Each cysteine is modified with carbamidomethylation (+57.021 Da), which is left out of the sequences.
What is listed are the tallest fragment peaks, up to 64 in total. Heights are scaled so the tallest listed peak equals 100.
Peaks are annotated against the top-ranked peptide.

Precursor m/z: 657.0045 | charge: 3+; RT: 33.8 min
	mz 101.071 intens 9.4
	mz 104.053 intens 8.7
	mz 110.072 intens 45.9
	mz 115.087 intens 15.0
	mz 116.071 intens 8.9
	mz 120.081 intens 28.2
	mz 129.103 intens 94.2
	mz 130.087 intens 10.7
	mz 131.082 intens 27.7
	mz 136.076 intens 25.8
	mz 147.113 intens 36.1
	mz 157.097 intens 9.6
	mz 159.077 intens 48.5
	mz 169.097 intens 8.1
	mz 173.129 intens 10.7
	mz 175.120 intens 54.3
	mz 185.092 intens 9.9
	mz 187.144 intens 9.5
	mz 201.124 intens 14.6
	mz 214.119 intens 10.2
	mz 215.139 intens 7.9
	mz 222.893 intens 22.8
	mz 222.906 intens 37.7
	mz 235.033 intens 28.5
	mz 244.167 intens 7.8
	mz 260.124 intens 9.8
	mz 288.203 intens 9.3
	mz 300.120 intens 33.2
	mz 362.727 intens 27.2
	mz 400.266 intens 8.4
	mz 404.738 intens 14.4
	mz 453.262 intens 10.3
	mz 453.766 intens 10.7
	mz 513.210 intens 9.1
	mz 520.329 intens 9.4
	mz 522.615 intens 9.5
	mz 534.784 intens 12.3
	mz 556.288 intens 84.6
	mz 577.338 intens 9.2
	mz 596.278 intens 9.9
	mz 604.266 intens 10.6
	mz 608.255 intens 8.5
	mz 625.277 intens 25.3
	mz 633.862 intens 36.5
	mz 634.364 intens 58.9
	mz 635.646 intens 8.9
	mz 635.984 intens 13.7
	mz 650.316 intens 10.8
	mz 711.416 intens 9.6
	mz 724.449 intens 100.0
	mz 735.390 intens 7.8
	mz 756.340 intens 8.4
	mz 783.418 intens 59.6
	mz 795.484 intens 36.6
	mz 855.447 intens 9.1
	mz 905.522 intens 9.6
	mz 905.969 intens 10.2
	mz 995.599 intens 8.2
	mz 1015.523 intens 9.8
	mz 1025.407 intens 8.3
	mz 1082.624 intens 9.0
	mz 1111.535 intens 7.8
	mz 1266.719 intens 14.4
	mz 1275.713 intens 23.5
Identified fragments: {"y6": 724.449, "y1-H2O": 129.103, "y15²⁺": 783.418, "b2": 159.077, "y7": 795.484, "y12²⁺": 633.862, "y1": 147.113, "int PSD": 300.120, "a2": 131.082, "y6²⁺": 362.727, "y12": 1266.719, "y1-NH3": 130.087, "y18²⁺": 905.969, "b3": 260.124, "Imm-Q": 101.071, "y17²⁺": 855.447, "y10": 1082.624, "y3": 400.266, "y9": 995.599, "y2": 244.167}
Top hit: SATGSPSDPSSSLAPVQRPK
Assignment confidence: firm, 99%
Elemental formula: C82H137N25O31 | Monoisotopic mass: 1967.9912 Da | Matched intensity: 44% | From protein: FERM domain-containing protein 8 (FRMD8, Q9BZ67) | Position in protein: 383-402 | Measured neutral mass: 1967.992 Da

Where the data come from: The sample was sourced from Homo sapiens. Conditions of this sample: material: bladder tissue; method: LC-MS/MS, Q Exactive HF. The peptide ions were fragmented by HCD.